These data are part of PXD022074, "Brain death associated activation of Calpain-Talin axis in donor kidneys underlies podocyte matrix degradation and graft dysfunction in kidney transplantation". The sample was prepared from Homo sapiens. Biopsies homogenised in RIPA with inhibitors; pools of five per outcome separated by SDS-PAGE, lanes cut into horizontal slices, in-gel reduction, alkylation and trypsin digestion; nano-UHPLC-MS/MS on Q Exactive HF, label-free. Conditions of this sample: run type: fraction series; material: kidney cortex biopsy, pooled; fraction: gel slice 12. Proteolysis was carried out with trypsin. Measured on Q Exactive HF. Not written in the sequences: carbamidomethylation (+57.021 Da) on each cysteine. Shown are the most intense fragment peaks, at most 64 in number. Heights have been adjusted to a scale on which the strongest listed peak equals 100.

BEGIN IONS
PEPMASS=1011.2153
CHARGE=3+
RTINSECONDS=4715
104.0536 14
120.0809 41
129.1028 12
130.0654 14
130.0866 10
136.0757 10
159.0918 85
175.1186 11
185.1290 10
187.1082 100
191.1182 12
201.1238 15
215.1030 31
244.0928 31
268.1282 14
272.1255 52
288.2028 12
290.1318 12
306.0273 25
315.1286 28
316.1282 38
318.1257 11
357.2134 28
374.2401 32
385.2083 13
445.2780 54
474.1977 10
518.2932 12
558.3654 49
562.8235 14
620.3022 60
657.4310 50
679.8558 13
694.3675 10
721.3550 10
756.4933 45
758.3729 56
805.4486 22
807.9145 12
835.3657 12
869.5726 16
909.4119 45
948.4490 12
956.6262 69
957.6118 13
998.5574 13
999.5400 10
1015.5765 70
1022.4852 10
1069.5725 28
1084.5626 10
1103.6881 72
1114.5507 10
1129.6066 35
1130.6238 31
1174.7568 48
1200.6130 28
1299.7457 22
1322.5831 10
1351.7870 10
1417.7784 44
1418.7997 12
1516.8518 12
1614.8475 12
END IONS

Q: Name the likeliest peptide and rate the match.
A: DVGLKKEDIAMWEVNEAFSLVVLANIK
Match confidence: firm

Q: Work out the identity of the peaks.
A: imm. M = 104.0536, imm. F = 120.0809, y1-18 = 129.1028, y1-17 = 130.0866, imm. W = 159.0918, int IA = 185.1290, a2 = 187.1082, int SL = 201.1238, b2 = 215.1030, int NE = 244.0928, b3 = 272.1255, int MW-28 = 290.1318, int NEA = 315.1286, int WE = 316.1282, int MW = 318.1257, y3-17 = 357.2134, y3 = 374.2401, b4 = 385.2083, y4 = 445.2780, y5 = 558.3654, y6 = 657.4310, y7 = 756.4933, b13^2 = 758.3729, b14^2 = 807.9145, y8 = 869.5726, y9 = 956.6262, b9 = 998.5574, b10 = 1069.5725, y10 = 1103.6881, b11 = 1200.6130, y13 = 1417.7784, y14 = 1516.8518, b14 = 1614.8475

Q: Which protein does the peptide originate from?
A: Acetyl-CoA acetyltransferase, mitochondrial (ACAT1, P24752), residues 339 to 365.